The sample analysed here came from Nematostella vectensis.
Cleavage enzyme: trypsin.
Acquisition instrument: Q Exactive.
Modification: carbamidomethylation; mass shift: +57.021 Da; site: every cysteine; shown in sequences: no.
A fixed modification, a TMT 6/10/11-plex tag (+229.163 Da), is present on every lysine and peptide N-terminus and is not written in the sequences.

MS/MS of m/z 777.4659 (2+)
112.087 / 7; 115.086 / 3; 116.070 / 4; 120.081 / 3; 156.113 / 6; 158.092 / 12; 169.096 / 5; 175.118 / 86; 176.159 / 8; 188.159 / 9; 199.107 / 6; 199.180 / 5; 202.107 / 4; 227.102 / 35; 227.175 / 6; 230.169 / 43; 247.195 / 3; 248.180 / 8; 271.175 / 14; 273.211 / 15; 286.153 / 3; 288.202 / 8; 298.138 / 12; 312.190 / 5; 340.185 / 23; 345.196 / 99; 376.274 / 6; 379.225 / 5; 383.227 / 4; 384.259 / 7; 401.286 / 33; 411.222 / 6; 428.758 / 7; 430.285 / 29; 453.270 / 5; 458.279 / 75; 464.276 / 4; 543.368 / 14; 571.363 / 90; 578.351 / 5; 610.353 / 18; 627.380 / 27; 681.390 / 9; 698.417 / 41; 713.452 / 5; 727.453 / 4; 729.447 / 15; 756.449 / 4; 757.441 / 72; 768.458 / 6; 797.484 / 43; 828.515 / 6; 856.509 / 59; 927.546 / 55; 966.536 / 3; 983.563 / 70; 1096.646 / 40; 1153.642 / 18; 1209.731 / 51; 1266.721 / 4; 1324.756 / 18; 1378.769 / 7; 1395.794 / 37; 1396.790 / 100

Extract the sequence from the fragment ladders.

The precursor appears at m/z 777.4659 with charge 2+; its neutral mass is 1552.917 Da.

In the y series, reading runs from the C-terminus and begins at water plus a proton (19.018):
y1 175.118: +156.100 = R
y2 288.202: +113.084 = L/I
y3 401.286: +113.084 = L/I
y5 627.380: +226.094 = tentatively E + P, order unknown
y6 698.417: +71.037 = A
y7 797.484: +99.067 = V
y8 983.563: +186.079 = W
y9 1096.646: +113.083 = L/I
y10 1209.731: +113.085 = L/I
Last y -> MH+ (whole peptide): 344.19 = D with the terminal +229.16

b series, reading in from the N-terminus, initial value a proton (1.007):
b1 345.196: +344.189 = D with the terminal +229.16
b2 458.279: +113.083 = L/I
b3 571.363: +113.084 = L/I
b4 757.441: +186.078 = W
b5 856.509: +99.068 = V
b6 927.546: +71.037 = A
b8 1153.642: +226.096 = tentatively E + P, order unknown
b9 1266.721: +113.079 = L/I
MH+ - H2O - last b ion: 269.19 = tentatively L/I + R, order unknown

Putting the steps together: DLLWVA<gap 226.096>LLR. This is not a full sequence. Mass does not tell L from I, so L stands for either.

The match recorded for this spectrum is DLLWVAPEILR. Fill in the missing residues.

PE weighs 226.095, for the gap of 226.096.
Total: 1552.918 Da calculated, 1552.917 Da from the precursor.

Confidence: 99%
Peak identities: 175.118: y(1), 288.202: y(2), 401.286: y(3), 627.380: y(5), 698.417: y(6), 797.484: y(7), 983.563: y(8), 1096.646: y(9), 1209.731: y(10), 345.196: b(1), 458.279: b(2), 571.363: b(3), 757.441: b(4), 856.509: b(5), 927.546: b(6), 1153.642: b(8), 1266.721: b(9), 158.092: y(1)-NH3, 271.175: y(2)-NH3, 384.259: y(3)-NH3, 610.353: y(5)-NH3, 681.390: y(6)-NH3, 966.536: y(8)-NH3, 430.285: a(2), 543.368: a(3), 729.447: a(4), 828.515: a(5), 768.458: prec-H2O^2+, 169.096: int. AP, 199.107: int. PE-CO, 199.180: int. LL-CO, 227.102: int. PE, 227.175: int. LL, 286.153: int. WV, 298.138: int. APE, 340.185: int. PEI, 411.222: int. APEI, 453.270: int. PEIL, 112.087: R-NH3 immonium, 230.169: tag ion